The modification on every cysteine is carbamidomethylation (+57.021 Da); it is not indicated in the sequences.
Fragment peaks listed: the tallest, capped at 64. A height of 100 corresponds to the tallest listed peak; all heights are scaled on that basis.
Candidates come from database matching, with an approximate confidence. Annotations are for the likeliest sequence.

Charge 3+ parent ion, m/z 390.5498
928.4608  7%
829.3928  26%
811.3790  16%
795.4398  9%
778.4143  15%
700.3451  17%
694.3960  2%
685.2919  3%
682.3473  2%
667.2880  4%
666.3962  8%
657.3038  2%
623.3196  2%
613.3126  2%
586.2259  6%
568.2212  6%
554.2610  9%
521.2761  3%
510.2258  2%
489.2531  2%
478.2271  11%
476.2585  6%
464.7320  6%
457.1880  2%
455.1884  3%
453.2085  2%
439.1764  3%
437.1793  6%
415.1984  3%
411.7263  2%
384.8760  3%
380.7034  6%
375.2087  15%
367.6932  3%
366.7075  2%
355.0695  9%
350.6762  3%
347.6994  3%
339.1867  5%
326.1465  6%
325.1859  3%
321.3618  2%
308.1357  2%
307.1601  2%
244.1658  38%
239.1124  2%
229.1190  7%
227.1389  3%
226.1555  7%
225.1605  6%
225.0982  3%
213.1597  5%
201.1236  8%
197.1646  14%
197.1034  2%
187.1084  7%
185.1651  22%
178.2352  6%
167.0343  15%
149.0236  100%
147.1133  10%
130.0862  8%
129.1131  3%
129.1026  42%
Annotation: y1 (147.1133), y2 (244.1658), y3 (375.2087), y4 (476.2585), y5 (613.3126), y5(2+) (307.1601), y6 (700.3451), y6(2+) (350.6762), y7 (829.3928), y7(2+) (415.1984), y8 (928.4608), y8(2+) (464.7320), y9(2+) (521.2761), b6 (694.3960), b6(2+) (347.6994), b7 (795.4398), y1-H2O (129.1026), y1-NH3 (130.0862), y2-H2O (226.1555), y2-NH3 (227.1389), y6-H2O (682.3473), y7-H2O (811.3790), b2-NH3 (225.1605), b6-NH3(2+) (339.1867), b7-NH3 (778.4143), a6 (666.3962), precursor-NH3(3+) (384.8760), internal SHT-H2O (308.1357), internal SHT (326.1465), internal VESH (453.2085), internal ESHT (455.1884), internal SHTM (457.1880)
Candidate peptides: {"KIVESHTMPK": "99%"}
Molecular formula: C51H88N14O15S
Error: +0.1 ppm
Cleavages seen: 9 of 9
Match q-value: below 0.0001
Observed mass: 1168.628 Da
Stretches of unproven order: none

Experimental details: The study covers Spodoptera frugiperda and Trichoplusia ni. The sample: strain: High Five; material: cells; extract: tryptic peptides, high pH reversed-phase prefractionated; method: MaxQuant Andromeda peak list, HCD FTMS. Digestion enzyme: trypsin. Multiply charged fragments may be listed at their singly charged m/z, since the data were charge-deconvoluted.